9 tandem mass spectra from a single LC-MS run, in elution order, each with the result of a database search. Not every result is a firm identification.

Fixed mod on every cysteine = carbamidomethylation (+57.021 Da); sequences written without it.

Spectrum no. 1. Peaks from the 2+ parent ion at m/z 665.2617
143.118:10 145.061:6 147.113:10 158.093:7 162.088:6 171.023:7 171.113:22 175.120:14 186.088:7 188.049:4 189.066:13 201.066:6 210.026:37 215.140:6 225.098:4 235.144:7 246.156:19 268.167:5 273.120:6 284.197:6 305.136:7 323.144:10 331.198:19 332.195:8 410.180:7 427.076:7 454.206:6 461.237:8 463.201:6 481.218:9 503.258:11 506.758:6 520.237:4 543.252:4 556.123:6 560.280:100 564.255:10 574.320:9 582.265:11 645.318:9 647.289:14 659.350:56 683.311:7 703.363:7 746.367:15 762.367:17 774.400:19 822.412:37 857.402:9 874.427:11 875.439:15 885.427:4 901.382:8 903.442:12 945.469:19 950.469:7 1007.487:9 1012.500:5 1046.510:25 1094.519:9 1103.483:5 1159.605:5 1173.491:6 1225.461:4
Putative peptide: unassigned
Some peaks fit a peptide that may have been co-isolated: VALTAQTGEQPSK, charge 2, m/z 665.36; its peaks: 147.113 = y1, 171.113 = b2, 284.197 = b3, 331.198 = y3, 645.318 = y6, 746.367 = y7, 874.427 = y8, 945.469 = y9, 1046.510 = y10

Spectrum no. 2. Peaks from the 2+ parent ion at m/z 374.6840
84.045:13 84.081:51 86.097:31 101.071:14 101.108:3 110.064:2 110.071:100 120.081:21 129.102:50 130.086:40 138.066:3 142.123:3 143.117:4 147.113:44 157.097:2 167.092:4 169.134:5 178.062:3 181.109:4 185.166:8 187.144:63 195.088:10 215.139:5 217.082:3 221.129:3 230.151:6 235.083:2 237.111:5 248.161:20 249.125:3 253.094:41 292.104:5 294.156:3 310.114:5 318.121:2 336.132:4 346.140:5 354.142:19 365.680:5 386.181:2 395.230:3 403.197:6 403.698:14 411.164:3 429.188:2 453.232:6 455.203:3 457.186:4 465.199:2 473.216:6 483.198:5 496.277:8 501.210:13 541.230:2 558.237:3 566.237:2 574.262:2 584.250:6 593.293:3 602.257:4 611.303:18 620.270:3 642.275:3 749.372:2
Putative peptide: no reliable match

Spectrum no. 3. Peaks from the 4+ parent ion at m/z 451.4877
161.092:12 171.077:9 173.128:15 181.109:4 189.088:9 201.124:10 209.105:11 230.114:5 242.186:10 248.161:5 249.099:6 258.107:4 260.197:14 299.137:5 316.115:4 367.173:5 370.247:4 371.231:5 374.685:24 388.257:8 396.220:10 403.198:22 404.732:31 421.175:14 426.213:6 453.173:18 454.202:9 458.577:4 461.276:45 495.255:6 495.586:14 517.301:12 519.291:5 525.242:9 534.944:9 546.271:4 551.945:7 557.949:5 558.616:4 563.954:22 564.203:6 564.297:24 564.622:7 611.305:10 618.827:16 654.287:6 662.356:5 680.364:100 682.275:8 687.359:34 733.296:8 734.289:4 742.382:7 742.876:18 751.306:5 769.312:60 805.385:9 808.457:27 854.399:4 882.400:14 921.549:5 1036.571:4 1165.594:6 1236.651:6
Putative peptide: not identified

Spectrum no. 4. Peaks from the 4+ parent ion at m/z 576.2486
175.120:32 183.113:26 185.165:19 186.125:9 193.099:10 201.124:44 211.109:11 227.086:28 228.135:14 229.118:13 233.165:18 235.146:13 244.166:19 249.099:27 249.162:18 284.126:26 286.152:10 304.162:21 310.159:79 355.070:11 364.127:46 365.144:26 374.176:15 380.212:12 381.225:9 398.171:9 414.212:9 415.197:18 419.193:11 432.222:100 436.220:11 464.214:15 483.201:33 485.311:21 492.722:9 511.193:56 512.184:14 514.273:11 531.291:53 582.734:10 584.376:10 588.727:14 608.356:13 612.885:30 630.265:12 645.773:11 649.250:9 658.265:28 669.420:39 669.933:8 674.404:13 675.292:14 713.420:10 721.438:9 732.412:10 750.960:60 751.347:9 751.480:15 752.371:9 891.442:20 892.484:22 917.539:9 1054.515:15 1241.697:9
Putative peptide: no reliable match

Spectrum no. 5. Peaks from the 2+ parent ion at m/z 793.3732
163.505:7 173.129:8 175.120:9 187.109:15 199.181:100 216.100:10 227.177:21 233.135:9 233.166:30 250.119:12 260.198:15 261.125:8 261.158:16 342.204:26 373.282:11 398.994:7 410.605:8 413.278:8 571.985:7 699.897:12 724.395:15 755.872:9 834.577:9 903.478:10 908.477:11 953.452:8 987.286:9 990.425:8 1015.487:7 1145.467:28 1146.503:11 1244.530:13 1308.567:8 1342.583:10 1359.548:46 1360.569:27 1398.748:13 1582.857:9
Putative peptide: unidentified

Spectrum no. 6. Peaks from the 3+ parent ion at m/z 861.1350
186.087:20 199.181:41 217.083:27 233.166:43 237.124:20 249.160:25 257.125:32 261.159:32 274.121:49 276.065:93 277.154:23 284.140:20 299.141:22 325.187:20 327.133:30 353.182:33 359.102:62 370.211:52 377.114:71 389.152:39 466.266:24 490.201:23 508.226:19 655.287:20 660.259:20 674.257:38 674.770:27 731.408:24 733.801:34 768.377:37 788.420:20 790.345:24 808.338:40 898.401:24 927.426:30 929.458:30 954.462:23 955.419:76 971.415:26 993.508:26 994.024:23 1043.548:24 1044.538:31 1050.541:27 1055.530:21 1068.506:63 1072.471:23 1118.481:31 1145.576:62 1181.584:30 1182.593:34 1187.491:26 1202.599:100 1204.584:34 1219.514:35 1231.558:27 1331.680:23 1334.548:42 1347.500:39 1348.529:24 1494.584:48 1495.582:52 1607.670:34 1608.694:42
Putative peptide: unassigned

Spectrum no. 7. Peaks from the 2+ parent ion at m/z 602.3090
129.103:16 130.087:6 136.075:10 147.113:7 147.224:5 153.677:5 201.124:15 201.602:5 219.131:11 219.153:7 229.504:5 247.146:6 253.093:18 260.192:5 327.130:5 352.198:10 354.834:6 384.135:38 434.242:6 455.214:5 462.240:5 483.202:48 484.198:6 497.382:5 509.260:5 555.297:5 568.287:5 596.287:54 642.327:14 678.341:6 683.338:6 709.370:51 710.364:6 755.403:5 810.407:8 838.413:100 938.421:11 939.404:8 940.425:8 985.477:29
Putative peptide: unassigned

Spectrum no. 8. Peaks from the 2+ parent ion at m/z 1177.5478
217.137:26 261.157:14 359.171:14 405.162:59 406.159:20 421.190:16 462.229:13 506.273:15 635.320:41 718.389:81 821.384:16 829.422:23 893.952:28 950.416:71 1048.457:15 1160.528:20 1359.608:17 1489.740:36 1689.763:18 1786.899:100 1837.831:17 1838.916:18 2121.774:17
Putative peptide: MICIFDDYSSYIQPFNVNK 60%; anything else 40%
Assigned peaks: 261.157 = y2, 718.389 = y6, 1689.763 = y14, 405.162 = b3, 829.422 = y7-NH3, 217.137 = a2, 359.171 = internal PFN, 421.190 = internal CIF

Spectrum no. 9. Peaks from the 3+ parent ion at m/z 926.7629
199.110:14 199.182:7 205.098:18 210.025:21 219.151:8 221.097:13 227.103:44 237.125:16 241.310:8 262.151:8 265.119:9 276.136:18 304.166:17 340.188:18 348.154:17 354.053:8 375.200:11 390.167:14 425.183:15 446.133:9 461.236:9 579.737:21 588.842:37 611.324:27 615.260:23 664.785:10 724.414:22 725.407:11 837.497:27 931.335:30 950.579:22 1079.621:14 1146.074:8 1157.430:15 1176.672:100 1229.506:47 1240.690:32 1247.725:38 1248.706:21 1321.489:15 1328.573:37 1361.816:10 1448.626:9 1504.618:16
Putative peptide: not identified

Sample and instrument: Sample conditions: organism: Plasmodium falciparum; strain: NF54; extract: streptavidin pull-down of biotinylated proteins; method: nanoLC-MS/MS Orbitrap Exploris 480 DDA positive mode. Proteins were proteolysed with trypsin. Fragmentation technique: HCD.